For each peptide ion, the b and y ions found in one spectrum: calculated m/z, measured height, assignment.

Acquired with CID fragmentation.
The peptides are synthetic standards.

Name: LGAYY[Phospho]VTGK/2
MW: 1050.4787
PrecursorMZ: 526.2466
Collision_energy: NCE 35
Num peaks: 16
171.113 19 b2
204.134 6 y2
242.150 23 b3
305.182 12 y3
404.250 16 y4
405.213 28 b4
441.194 100 y7^2
469.705 14 y8^2
647.280 80 y5
648.243 19 b5
747.311 9 b6
810.343 83 y6
848.359 8 b7
881.380 48 y7
905.380 7 b8
938.402 67 y8

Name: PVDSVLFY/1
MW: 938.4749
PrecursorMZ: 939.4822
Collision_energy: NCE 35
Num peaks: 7
312.155 53 b3
329.150 2 y2
399.187 14 b4
498.256 29 b5
611.340 83 b6
628.334 1 y5
758.408 100 b7

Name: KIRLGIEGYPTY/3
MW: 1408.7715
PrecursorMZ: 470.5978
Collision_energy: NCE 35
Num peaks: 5
182.081 10 y1
380.182 2 y3
515.806 9 b9^2
564.332 3 b10^2
614.856 100 b11^2

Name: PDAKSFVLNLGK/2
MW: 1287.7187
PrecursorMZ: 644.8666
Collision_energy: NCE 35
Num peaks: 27
204.134 4 y2
213.087 11 b2
284.124 12 b3
317.218 7 y3
373.198 3 b7^2
395.745 1 y7^2
412.219 12 b4
429.740 4 b8^2
431.261 14 y4
486.761 3 b9^2
499.251 8 b5
503.308 10 y9^2
538.827 89 y10^2
543.303 4 b10^2
544.345 19 y5
571.814 7 b11^2
596.340 21 y11^2
745.388 14 b7
790.482 46 y7
858.472 18 b8
877.514 100 y8
972.515 7 b9
1005.609 11 y9
1076.646 17 y10
1085.599 10 b10
1142.620 7 b11
1191.673 3 y11

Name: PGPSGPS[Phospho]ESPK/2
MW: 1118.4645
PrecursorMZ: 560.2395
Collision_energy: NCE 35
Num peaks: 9
244.166 2 y2
331.198 2 y3
339.166 2 b4
434.676 7 y8^2
460.240 1 y4
483.202 3 y9^2
493.241 1 b6
511.713 100 y10^2
781.313 2 y7

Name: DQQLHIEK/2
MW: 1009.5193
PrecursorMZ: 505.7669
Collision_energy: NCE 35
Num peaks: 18
147.113 5 y1
244.093 50 b2
263.653 2 y4^2
276.155 39 y2
320.195 7 y5^2
368.193 7 b6^2
372.151 45 b3
384.224 14 y6^2
389.239 66 y3
432.714 25 b7^2
448.253 100 y7^2
485.235 100 b4
526.298 82 y4
622.294 52 b5
639.382 80 y5
735.378 59 b6
767.441 89 y6
864.421 68 b7

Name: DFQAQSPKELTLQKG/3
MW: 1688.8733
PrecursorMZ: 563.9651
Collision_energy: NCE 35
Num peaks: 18
263.103 15 b2
332.193 2 y3
391.161 9 b3
445.277 4 y4
462.198 8 b4
507.303 10 y9^2
516.243 2 b9^2
546.325 18 y5
550.819 11 y10^2
572.785 2 b10^2
590.257 3 b5
614.848 18 y11^2
623.309 3 b11^2
650.367 65 y12^2
659.409 2 y6
677.289 2 b6
714.396 100 y13^2
743.880 2 b13^2